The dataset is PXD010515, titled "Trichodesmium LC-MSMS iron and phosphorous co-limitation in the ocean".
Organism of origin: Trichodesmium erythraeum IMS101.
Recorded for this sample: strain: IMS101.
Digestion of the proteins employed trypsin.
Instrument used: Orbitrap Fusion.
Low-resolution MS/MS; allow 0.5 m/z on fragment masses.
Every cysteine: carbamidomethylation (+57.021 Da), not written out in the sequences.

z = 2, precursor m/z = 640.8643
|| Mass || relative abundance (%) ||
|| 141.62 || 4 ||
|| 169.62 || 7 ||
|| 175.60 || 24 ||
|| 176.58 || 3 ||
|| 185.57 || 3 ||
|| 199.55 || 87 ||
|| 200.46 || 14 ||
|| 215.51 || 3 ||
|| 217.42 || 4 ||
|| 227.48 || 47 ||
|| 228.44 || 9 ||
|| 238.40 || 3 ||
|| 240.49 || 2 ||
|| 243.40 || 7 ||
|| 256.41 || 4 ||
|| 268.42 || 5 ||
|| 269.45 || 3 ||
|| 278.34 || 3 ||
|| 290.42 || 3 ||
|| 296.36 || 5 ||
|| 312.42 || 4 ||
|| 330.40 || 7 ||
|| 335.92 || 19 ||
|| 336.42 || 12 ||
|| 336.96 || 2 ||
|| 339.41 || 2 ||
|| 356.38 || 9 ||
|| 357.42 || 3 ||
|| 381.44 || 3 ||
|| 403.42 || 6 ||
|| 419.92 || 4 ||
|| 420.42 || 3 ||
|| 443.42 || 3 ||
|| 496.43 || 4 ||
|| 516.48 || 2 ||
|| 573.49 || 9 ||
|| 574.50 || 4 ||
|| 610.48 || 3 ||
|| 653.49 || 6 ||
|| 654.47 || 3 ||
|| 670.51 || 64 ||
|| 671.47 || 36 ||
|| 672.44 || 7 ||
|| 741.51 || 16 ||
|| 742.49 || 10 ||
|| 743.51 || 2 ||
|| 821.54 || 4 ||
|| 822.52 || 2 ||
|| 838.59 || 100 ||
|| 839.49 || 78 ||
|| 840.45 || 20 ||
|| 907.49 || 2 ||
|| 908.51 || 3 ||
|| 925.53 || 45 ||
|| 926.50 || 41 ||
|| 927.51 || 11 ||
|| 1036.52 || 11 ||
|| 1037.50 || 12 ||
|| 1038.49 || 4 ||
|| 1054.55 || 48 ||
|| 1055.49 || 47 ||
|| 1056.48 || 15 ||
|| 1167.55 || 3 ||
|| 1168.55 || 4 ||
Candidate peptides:
1) LLESPAPGIIDR 0.99
Molecular formula: C57H97N15O18
Calculated mass: 1279.7136 Da
Precursor error: +0.3 ppm
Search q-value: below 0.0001
Organism: Trichodesmium erythraeum
Fragment assignments:
b2+	227.48
y6++	335.92
b3+	356.38
b3+ isotope	357.42
y3+	403.42
y8++	419.92
b4+	443.42
y4+	516.48
y5+	573.49
y5+ isotope	574.50
y6-NH3+	653.49
y6-NH3+ isotope	654.47
y6+	670.51
y6+ isotope	671.47
y7+	741.51
y8-NH3+	821.54
y8-NH3+ isotope	822.52
y8+	838.59
y9-NH3+	908.51
y9+	925.53
y10+	1054.55